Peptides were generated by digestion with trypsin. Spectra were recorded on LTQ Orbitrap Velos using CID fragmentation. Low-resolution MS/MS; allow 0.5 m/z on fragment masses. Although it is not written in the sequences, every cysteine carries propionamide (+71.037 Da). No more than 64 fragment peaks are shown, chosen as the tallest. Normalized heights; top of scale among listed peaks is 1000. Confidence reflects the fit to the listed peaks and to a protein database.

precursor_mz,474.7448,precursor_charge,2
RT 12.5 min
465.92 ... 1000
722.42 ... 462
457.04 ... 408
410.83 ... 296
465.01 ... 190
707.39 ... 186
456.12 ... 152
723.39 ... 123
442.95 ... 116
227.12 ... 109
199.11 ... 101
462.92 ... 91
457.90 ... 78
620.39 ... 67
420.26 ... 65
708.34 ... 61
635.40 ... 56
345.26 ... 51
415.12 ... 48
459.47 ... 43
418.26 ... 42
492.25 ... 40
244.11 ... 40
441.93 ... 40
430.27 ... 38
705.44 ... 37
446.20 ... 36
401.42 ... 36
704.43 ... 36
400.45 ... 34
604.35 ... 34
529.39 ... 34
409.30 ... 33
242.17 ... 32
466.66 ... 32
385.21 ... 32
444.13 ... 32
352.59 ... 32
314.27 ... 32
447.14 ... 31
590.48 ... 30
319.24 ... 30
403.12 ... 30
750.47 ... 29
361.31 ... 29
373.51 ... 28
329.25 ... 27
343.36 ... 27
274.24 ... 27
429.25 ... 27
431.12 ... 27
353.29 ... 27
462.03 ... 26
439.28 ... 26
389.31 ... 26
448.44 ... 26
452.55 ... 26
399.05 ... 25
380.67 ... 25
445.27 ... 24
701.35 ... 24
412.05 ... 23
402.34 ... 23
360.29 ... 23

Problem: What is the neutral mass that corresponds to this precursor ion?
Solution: 947.475 Da, from (m/z − 1.00728) × 2.

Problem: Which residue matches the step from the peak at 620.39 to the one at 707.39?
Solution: The residue mass of serine (S) is 87.03, which matches the gap of 87.00.

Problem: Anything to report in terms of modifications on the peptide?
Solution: Yes, the peptide carries oxidation on M6.

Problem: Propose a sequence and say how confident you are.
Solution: GALSQM[Oxidation]TPK
Assignment confidence: near certain, 99%
Other contenders: -

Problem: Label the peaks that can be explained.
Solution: 227.12 -> y2-NH3; 242.17 -> b3; 244.11 -> y2; 329.25 -> b4; 345.26 -> y3; 410.83 -> y7++; 439.28 -> b5-H2O; 465.92 -> parent-H2O++; 492.25 -> y4; 604.35 -> b6; 620.39 -> y5; 705.44 -> b7; 707.39 -> y6; 708.34 -> y6 isotope

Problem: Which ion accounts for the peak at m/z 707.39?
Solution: That peak, m/z 707.39, is y6: the last 6 residues (SQMTPK), charge 1+.

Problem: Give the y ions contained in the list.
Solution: y2, y3, y4, y5, y6 and y7.

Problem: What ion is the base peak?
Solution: You are looking at parent-H2O++ at m/z 465.92, which corresponds to the whole peptide after loss of water.